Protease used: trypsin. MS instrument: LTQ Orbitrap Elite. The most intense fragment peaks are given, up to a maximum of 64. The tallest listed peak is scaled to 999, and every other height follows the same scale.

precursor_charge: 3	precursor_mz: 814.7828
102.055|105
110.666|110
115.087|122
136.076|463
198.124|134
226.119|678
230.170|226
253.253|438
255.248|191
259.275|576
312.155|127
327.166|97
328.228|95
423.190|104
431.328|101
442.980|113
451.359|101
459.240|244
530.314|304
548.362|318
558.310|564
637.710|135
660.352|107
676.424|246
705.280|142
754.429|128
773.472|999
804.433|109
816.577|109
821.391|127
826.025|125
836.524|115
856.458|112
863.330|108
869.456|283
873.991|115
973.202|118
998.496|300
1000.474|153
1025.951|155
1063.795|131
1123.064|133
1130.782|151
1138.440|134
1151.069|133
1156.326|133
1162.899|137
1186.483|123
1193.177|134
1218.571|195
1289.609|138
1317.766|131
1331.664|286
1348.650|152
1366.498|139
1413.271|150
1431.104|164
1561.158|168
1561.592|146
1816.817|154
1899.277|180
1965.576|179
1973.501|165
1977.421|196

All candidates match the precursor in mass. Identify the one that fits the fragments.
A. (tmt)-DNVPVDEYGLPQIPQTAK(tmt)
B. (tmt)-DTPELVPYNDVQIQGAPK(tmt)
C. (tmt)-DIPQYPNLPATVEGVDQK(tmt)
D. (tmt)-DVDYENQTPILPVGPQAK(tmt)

A, i.e. (tmt)-DNVPVDEYGLPQIPQTAK(tmt). Totals of matched b and y ions: 10 for A, 0 for B, 0 for C and 0 for D.

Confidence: 0.99
Peaks accounted for: 102.055 E immonium; 136.076 Y immonium; 230.170 intact tag; 312.155 int. PVD; 327.166 int. PQT; 459.240 b_2; 530.314 a_3; 548.362 y_3; 558.310 b_3; 676.424 y_4; 754.429 b_5; 773.472 y_5; 869.456 b_6; 998.496 b_7; 1218.571 b_9; 1331.664 b_10